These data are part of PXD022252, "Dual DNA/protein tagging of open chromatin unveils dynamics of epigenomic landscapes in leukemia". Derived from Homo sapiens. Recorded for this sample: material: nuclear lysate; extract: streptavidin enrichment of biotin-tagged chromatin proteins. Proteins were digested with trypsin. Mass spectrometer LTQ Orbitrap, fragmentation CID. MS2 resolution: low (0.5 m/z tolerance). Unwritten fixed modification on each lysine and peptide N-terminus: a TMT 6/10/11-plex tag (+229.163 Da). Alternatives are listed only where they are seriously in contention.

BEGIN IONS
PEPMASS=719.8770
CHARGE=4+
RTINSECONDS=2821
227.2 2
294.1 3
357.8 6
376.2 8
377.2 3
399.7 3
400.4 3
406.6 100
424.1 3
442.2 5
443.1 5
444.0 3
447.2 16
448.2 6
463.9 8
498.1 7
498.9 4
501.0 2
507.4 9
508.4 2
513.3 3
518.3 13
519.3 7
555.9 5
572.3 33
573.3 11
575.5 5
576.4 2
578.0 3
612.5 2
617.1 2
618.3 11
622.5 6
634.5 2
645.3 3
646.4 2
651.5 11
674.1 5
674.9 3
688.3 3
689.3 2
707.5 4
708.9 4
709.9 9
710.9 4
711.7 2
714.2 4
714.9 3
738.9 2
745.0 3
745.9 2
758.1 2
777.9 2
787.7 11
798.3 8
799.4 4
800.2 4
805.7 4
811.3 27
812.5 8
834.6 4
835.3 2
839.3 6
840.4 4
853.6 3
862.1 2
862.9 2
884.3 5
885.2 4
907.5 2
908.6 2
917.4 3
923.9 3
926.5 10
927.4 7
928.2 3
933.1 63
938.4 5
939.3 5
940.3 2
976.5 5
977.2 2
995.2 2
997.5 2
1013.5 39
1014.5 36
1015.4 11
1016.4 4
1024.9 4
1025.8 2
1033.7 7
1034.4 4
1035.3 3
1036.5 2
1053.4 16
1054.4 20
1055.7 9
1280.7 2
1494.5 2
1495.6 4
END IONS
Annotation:
- 376.2: y1+ +K
- 447.2: y2+ +A
- 518.3: y3+ +A
- 811.3: y6+ +PPV
- 406.6: y6++
- 926.5: y7+ +D
- 463.9: y7++
- 572.3: b4+
- 798.3: b6+ +PE
- 1013.5: b8+ +SQ
- 507.4: b8++
- 448.2: y2+ M+1
- 573.3: b4+ M+1
- 799.4: b6+ M+1
- 812.5: y6+ M+1
- 927.4: y7+ M+1
Plausible peptides:
#1 AEAAPESQPPASEDLEVDPPVAAK (confidence 99%)
Theoretical neutral mass: 2875.4857 Da; Cleavages seen: 8 of 23; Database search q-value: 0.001; Protein: Msx2-interacting protein (SPEN, Q96T58); Organism: Homo sapiens